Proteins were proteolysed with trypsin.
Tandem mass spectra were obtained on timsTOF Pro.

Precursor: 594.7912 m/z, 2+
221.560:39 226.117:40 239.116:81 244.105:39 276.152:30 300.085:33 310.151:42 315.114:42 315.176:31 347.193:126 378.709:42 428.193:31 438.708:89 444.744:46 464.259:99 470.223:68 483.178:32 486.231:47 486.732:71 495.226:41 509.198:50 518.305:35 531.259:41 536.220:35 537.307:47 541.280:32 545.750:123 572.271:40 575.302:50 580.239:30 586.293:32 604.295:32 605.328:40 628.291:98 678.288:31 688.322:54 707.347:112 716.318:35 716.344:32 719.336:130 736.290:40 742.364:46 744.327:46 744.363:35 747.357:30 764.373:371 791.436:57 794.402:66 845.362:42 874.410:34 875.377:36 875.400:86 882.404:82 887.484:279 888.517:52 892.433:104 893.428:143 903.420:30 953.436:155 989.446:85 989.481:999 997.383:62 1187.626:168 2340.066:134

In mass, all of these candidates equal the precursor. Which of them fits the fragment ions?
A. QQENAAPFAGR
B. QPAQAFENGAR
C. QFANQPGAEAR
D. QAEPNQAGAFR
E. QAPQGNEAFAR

Candidate E. How many b and y ions does each candidate match? 0 for A, 3 for B, 0 for C, 1 for D and 5 for E.

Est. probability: 99%
Fragment assignments:
- 464.259: y4
- 486.231: y9-H2O^2+
- 486.732: y9-NH3^2+
- 575.302: y5-H2O
- 707.347: y6
- 764.373: y7
- 874.410: y8-H2O
- 875.400: y8-NH3
- 892.433: y8
- 989.481: y9